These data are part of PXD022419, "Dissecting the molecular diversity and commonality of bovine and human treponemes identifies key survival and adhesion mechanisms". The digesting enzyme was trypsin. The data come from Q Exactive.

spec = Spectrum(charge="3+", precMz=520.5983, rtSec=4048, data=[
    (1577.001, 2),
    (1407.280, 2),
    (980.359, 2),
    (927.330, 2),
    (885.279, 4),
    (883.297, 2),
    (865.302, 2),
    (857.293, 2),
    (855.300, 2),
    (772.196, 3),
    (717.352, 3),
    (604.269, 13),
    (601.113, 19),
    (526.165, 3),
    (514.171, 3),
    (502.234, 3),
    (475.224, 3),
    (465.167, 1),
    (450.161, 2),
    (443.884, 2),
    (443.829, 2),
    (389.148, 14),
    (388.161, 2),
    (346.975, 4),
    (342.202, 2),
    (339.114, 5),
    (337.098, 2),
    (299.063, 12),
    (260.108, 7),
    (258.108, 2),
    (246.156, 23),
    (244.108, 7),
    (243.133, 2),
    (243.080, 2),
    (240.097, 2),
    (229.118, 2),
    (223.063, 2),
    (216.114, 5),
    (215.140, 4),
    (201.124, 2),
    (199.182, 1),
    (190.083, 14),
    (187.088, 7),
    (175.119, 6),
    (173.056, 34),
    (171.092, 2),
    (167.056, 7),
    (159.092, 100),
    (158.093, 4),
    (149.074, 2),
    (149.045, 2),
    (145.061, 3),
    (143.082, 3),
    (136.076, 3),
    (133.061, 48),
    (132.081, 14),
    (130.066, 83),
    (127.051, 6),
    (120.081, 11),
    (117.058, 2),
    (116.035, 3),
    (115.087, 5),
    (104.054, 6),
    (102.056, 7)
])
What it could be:
  MQEIIDLLENDAR (prob. 99%)
Mods: none; Formula: C65H110N18O24S; Calculated mass: 1558.7661 Da; Explained intensity: 16%; Bond coverage: 8 of 12; From protein: HTH asnC-type domain-containing protein (HMPREF9195_01694, A0AA87TE96); Precursor neutral mass: 1558.773 Da; Residues the ladder does not order: M1-Q2, I5-L7, N10-D11
Fragment annotation: Imm-E = 102.056 | Imm-M = 104.054 | y1-NH3 = 158.093 | y1 = 175.119 | b2-NH3 = 243.080 | y2 = 246.156 | b2 = 260.108 | b3 = 389.148 | y4 = 475.224 | b4 = 502.234 | y5 = 604.269 | y6 = 717.352